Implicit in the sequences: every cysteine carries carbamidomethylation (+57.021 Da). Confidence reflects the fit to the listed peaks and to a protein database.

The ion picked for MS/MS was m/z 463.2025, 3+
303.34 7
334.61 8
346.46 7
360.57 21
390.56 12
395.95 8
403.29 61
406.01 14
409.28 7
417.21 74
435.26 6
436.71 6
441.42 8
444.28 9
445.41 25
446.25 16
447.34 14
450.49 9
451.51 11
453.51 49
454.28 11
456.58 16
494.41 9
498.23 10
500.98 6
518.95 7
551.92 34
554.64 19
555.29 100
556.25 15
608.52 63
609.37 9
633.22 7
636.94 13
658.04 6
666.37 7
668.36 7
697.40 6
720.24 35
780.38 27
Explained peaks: 498.23 [y4], 555.29 [y5 +G], 668.36 [y6 +I], 334.61 [y6^2], 303.34 [b4^2], 720.24 [b5 +D], 360.57 [b5^2], 436.71 [b7-18^2], 417.21 [a3 or b6^2], 556.25 [y5+i]
Candidates:
#1 HCFCDIGFFGK, probability 99%
Error: +0.5 ppm
Backbone bonds with an ion: 4 of 10
Precursor neutral mass: 1386.586 Da
Order not shown by the fragments: H1-C4, F8-K11

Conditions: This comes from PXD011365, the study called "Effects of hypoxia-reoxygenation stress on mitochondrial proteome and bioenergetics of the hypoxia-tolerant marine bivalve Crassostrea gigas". The material is from Magallana gigas. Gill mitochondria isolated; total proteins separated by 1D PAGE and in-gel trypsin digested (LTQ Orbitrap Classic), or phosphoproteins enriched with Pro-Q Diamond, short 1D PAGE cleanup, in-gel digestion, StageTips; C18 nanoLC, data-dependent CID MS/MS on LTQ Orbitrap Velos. Sample conditions: material: gill mitochondria; extract: phosphoprotein-enriched mitochondrial proteins. Enzymatic digestion was performed using trypsin. Fragment masses are of low resolution, good to about 0.5 m/z.